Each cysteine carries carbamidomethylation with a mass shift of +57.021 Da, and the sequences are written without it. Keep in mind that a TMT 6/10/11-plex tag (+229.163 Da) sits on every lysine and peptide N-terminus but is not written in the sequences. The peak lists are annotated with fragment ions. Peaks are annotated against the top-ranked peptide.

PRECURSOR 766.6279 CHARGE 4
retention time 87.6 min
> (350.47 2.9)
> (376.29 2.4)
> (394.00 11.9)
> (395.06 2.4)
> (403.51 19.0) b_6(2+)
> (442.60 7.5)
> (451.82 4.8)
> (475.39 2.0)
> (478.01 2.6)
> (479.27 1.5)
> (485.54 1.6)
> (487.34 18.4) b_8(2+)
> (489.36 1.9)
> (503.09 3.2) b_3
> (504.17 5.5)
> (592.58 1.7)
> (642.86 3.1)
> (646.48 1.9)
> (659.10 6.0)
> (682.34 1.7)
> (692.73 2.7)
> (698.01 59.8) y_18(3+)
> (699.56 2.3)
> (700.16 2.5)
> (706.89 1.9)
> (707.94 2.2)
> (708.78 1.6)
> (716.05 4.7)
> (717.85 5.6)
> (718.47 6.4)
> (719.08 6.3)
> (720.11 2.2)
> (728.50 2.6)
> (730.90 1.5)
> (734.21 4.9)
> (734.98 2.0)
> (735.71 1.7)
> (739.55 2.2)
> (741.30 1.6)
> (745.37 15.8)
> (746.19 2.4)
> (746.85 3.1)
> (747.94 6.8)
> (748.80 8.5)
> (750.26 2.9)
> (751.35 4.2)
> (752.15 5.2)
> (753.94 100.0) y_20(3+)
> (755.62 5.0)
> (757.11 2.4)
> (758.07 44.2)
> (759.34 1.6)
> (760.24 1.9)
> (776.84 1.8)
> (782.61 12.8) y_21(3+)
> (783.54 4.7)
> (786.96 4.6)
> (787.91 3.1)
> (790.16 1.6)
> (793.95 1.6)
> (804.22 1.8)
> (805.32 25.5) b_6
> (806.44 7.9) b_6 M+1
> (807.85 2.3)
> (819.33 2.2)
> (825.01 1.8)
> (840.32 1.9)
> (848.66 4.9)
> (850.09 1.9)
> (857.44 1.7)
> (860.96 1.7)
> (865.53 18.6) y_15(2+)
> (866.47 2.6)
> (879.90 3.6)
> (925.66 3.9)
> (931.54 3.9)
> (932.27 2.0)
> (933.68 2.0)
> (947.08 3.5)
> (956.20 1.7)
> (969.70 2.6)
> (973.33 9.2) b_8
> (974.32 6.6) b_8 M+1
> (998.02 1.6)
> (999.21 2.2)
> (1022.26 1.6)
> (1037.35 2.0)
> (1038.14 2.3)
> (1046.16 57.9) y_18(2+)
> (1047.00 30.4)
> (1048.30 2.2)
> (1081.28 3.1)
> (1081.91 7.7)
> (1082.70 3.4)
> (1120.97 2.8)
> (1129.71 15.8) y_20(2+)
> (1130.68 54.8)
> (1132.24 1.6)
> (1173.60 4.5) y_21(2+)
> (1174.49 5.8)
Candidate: SSVSQSPAPTYPSDSHYTSLEQNVPR [90%]
Mods: only the fixed ones | Formula: C129[13C]4H204N35[15N]O47 | Calculated mass: 3062.4784 Da | Precursor error: +1.3 ppm | Bond coverage: 5 of 25

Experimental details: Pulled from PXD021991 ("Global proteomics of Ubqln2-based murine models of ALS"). Species in the dataset: Homo sapiens and Mus musculus. Experimental condition: material: hippocampus; tmt channels: Ubqln2 knockout and wild type littermates mixed; method: TMT10-plex SPS-MS3, Orbitrap Fusion; fraction: 10. Peptides were produced with trypsin as the protease. Precursor fragmentation: CID. Fragment m/z values are accurate only to about 0.5.